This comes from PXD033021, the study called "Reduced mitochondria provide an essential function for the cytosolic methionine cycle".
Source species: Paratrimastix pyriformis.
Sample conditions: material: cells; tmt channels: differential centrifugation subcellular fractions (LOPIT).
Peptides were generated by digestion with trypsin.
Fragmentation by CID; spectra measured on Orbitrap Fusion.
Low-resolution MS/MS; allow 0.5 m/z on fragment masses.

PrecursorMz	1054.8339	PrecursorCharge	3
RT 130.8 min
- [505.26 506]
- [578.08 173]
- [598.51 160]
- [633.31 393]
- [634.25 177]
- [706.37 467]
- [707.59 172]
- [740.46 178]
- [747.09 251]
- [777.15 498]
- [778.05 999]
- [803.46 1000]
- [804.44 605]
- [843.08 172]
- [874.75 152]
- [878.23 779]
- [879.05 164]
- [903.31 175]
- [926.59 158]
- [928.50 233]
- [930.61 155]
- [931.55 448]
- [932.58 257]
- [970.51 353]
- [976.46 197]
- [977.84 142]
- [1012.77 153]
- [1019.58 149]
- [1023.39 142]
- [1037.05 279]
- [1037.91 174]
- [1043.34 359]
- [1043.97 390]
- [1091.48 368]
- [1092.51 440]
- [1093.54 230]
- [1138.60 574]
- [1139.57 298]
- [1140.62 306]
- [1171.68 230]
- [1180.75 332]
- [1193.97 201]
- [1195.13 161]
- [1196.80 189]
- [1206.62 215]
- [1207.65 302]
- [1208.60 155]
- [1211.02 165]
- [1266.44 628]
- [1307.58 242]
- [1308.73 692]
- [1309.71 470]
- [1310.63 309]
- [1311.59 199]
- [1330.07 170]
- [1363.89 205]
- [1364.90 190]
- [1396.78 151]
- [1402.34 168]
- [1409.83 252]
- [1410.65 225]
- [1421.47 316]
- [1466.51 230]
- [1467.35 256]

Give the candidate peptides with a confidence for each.
[+229.1629]-SLFEAPTYGISC[+57.0215]QATTDC[+57.0215]GAGLQC[+57.0215]IGR [0.99]

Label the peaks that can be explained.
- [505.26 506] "y4"
- [578.08 173] "unknown"
- [598.51 160] "b9++"
- [633.31 393] "y5"
- [634.25 177] "y5 isotope"
- [706.37 467] "b4"
- [707.59 172] "unknown"
- [740.46 178] "y14++"
- [747.09 251] "unknown"
- [777.15 498] "unknown"
- [778.05 999] "unknown"
- [803.46 1000] "y7"
- [804.44 605] "unknown"
- [843.08 172] "unknown"
- [874.75 152] "unknown"
- [878.23 779] "b14++"
- [879.05 164] "unknown"
- [903.31 175] "unknown"
- [926.59 158] "unknown"
- [928.50 233] "unknown"
- [930.61 155] "unknown"
- [931.55 448] "y9"
- [932.58 257] "y9 isotope"
- [970.51 353] "unknown"
- [976.46 197] "unknown"
- [977.84 142] "unknown"
- [1012.77 153] "unknown"
- [1019.58 149] "unknown"
- [1023.39 142] "unknown"
- [1037.05 279] "unknown"
- [1037.91 174] "unknown"
- [1043.34 359] "unknown"
- [1043.97 390] "unknown"
- [1091.48 368] "y10"
- [1092.51 440] "unknown"
- [1093.54 230] "unknown"
- [1138.60 574] "b8"
- [1139.57 298] "b8 isotope"
- [1140.62 306] "unknown"
- [1171.68 230] "b20-H2O++"
- [1180.75 332] "b20++"
- [1193.97 201] "y22++"
- [1195.13 161] "unknown"
- [1196.80 189] "unknown"
- [1206.62 215] "y11"
- [1207.65 302] "unknown"
- [1208.60 155] "unknown"
- [1211.02 165] "unknown"
- [1266.44 628] "unknown"
- [1307.58 242] "y12"
- [1308.73 692] "b10"
- [1309.71 470] "b10 isotope"
- [1310.63 309] "unknown"
- [1311.59 199] "unknown"
- [1330.07 170] "unknown"
- [1363.89 205] "unknown"
- [1364.90 190] "unknown"
- [1396.78 151] "unknown"
- [1402.34 168] "unknown"
- [1409.83 252] "b24++"
- [1410.65 225] "unknown"
- [1421.47 316] "unknown"
- [1466.51 230] "b25++"
- [1467.35 256] "unknown"

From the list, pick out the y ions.
y4, y5, y7, y9, y10, y11, y12, y14 and y22.